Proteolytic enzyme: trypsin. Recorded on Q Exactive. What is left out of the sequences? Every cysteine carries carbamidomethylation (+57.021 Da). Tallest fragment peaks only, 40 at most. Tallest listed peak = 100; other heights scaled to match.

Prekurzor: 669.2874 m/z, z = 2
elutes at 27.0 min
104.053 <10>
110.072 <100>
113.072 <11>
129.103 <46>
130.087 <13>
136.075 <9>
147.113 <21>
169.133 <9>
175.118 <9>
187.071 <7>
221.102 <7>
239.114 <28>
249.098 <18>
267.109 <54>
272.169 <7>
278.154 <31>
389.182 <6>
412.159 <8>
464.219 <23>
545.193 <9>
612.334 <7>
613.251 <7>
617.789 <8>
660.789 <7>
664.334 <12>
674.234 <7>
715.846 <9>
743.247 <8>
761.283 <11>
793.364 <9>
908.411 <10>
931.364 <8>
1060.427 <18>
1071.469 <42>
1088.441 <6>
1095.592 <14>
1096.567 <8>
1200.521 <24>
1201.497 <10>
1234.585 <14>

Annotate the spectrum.
104.053: imm(M)
110.072: imm(H)
129.103: y1-H2O
130.087: y1-NH3
136.075: imm(Y)
147.113: y1
187.071: internal-GE
239.114: a2
249.098: b2-H2O
267.109: b2
278.154: y2
389.182: y3-H2O
412.159: b3-H2O
464.219: y4
545.193: b4
664.334: y6
674.234: b5
761.283: b6
793.364: y7
908.411: y8
931.364: b8
1060.427: b9
1071.469: y9
1200.521: y10

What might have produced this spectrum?
* HEYDESIGEMK [99%]

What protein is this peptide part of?
Bacterioferritin (bfr, A0AAP4RR68, Burkholderia cepacia), residues 43 to 53; number of other genes with the same peptide: 11.